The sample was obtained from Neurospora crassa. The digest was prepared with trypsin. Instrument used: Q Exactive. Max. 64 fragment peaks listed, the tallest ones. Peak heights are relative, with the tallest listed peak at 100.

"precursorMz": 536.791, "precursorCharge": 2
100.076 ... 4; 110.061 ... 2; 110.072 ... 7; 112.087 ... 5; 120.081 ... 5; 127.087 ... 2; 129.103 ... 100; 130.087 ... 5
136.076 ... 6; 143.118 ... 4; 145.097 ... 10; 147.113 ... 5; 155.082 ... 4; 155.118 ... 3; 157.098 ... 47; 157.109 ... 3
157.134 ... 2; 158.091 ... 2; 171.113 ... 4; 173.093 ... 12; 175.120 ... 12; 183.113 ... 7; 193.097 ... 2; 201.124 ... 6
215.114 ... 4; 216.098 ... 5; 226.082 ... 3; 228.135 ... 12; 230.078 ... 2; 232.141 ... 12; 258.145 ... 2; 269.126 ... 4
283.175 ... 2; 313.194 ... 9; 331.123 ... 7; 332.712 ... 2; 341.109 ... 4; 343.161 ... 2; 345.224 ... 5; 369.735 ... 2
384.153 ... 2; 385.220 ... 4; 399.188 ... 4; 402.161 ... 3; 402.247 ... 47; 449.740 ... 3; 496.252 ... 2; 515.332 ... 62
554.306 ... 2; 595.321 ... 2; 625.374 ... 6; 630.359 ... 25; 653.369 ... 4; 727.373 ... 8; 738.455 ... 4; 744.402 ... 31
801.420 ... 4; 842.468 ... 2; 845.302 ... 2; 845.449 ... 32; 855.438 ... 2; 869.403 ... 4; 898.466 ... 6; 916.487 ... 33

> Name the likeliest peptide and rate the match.
GVATNDLGLGR (prob. 99%)

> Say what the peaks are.
112.087 → imm(R-NH3)
129.103 → a2
143.118 → internal VA-CO
145.097 → internal AT-CO
155.082 → internal AT-H2O
157.098 → b2
157.109 → y1-H2O
158.091 → y1-NH3
171.113 → internal VA
173.093 → internal AT
175.120 → y1
215.114 → y2-NH3
216.098 → internal TN
228.135 → b3
230.078 → internal ND
232.141 → y2
331.123 → internal TND
343.161 → internal NDL
345.224 → y3
385.220 → y4-NH3
402.161 → internal ATND
402.247 → y4
449.740 → y9-H2O²⁺
515.332 → y5
630.359 → y6
727.373 → y7-NH3
744.402 → y7
845.449 → y8
898.466 → b10
916.487 → y9